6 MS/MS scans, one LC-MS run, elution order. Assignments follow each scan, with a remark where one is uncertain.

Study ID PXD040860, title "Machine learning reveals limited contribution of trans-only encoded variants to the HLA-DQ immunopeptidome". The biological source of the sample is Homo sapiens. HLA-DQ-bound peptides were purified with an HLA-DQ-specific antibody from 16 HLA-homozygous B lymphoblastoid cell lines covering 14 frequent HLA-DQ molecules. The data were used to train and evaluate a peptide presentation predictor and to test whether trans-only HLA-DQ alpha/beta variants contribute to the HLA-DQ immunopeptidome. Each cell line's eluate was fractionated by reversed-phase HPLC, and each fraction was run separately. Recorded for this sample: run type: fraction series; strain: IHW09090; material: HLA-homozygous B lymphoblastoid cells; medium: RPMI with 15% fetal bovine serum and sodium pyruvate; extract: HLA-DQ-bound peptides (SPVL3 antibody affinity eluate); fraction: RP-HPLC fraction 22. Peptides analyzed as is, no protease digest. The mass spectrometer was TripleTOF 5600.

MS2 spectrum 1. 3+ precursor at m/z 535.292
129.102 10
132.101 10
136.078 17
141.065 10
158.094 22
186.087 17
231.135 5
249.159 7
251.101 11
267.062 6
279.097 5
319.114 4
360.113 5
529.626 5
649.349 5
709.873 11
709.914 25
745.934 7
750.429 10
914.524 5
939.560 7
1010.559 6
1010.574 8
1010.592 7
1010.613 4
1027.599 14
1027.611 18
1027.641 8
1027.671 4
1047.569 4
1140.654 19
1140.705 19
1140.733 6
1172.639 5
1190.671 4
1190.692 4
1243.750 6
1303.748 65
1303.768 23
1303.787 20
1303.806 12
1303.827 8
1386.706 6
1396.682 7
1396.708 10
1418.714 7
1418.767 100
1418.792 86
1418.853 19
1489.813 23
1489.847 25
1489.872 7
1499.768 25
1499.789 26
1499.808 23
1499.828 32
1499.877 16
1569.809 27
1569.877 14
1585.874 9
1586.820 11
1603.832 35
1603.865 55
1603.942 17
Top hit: unassigned

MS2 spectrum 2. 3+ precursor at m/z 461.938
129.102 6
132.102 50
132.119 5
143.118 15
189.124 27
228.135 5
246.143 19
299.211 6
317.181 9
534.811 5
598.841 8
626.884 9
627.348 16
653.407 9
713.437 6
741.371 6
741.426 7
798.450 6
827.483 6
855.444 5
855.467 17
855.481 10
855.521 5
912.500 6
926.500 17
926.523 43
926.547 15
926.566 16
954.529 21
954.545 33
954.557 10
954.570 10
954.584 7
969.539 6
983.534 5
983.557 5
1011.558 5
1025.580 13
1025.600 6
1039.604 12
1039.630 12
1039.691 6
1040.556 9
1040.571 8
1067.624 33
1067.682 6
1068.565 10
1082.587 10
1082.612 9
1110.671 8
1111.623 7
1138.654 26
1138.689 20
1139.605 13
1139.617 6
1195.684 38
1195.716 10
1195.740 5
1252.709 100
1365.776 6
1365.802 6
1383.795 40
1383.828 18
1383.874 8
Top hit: DRKEVLGGVIAGGL (confidence 0.98)
Calculated monoisotopic mass: 1382.7882 Da; Matched intensity: 49%; Cleavages seen: 9 of 13
What each peak is:
129.102 6 ?
132.102 50 y1
132.119 5 ?
143.118 15 ?
189.124 27 y2
228.135 5 y3-H2O
246.143 19 y3
299.211 6 ?
317.181 9 y4
534.811 5 ?
598.841 8 ?
626.884 9 ?
627.348 16 ?
653.407 9 ?
713.437 6 ?
741.371 6 ?
741.426 7 b6
798.450 6 b7
827.483 6 ?
855.444 5 ?
855.467 17 b8
855.481 10 ?
855.521 5 y10
912.500 6 ?
926.500 17 ?
926.523 43 ?
926.547 15 a9
926.566 16 ?
954.529 21 b9
954.545 33 ?
954.557 10 ?
954.570 10 ?
954.584 7 ?
969.539 6 ?
983.534 5 ?
983.557 5 ?
1011.558 5 ?
1025.580 13 ?
1025.600 6 ?
1039.604 12 ?
1039.630 12 a10
1039.691 6 ?
1040.556 9 ?
1040.571 8 ?
1067.624 33 b10
1067.682 6 ?
1068.565 10 ?
1082.587 10 ?
1082.612 9 ?
1110.671 8 a11
1111.623 7 ?
1138.654 26 b11
1138.689 20 ?
1139.605 13 ?
1139.617 6 ?
1195.684 38 b12
1195.716 10 ?
1195.740 5 ?
1252.709 100 b13
1365.776 6 ?
1365.802 6 ?
1383.795 40 parent
1383.828 18 ?
1383.874 8 ?

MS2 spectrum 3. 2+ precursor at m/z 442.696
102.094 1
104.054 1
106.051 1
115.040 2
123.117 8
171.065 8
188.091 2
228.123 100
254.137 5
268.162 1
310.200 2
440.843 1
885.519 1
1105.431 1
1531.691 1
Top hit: unknown

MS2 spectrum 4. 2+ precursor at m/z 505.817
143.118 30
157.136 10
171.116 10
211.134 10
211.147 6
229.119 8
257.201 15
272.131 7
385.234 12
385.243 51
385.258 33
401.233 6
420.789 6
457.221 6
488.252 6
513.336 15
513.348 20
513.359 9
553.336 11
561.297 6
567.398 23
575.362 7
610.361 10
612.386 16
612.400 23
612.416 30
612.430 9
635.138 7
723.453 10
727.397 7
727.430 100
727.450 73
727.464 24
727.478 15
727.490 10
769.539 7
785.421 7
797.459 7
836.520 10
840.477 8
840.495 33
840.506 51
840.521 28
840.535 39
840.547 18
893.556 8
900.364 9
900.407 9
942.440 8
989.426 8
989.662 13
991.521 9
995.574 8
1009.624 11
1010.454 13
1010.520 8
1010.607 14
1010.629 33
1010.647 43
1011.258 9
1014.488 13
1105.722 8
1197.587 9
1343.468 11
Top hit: GLIDVKPLGV (confidence 0.99)
Calculated monoisotopic mass: 1009.6172 Da; Matched intensity: 26%; Cleavages seen: 8 of 9
What each peak is:
143.118 30 a2
157.136 10 ?
171.116 10 b2
211.134 10 ?
211.147 6 ?
229.119 8 ?
257.201 15 ?
272.131 7 ?
385.234 12 ?
385.243 51 y4
385.258 33 ?
401.233 6 ?
420.789 6 ?
457.221 6 ?
488.252 6 ?
513.336 15 y5
513.348 20 ?
513.359 9 ?
553.336 11 ?
561.297 6 ?
567.398 23 ?
575.362 7 ?
610.361 10 ?
612.386 16 ?
612.400 23 y6
612.416 30 ?
612.430 9 ?
635.138 7 ?
723.453 10 b7
727.397 7 ?
727.430 100 y7
727.450 73 ?
727.464 24 ?
727.478 15 ?
727.490 10 ?
769.539 7 ?
785.421 7 ?
797.459 7 ?
836.520 10 b8
840.477 8 ?
840.495 33 ?
840.506 51 ?
840.521 28 y8
840.535 39 ?
840.547 18 ?
893.556 8 b9
900.364 9 ?
900.407 9 ?
942.440 8 ?
989.426 8 ?
989.662 13 ?
991.521 9 ?
995.574 8 ?
1009.624 11 ?
1010.454 13 ?
1010.520 8 ?
1010.607 14 ?
1010.629 33 ?
1010.647 43 ?
1011.258 9 ?
1014.488 13 ?
1105.722 8 ?
1197.587 9 ?
1343.468 11 ?

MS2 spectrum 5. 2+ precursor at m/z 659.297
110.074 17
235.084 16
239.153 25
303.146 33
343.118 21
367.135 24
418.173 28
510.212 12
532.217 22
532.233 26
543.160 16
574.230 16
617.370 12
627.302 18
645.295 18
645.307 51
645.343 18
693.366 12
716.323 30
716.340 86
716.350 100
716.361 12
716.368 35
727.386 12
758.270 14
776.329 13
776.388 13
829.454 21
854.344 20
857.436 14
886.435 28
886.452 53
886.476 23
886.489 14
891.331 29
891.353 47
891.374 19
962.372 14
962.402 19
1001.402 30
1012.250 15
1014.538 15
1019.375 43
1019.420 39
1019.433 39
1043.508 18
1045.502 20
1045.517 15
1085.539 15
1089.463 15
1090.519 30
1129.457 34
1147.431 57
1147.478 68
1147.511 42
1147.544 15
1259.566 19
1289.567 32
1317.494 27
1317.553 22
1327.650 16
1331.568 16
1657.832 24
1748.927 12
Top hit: no confident match

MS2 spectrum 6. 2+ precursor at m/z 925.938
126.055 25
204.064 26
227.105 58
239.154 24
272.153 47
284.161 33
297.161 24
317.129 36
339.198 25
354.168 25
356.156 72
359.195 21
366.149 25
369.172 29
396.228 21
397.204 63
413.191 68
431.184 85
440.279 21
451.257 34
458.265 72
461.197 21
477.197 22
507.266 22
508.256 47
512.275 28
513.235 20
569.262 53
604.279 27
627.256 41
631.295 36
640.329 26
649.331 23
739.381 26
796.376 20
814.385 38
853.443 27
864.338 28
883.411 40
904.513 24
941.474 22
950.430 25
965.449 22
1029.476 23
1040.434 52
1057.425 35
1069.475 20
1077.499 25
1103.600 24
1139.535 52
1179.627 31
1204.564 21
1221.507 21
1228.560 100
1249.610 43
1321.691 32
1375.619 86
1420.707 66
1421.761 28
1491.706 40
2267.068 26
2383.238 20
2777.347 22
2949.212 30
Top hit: no reliable match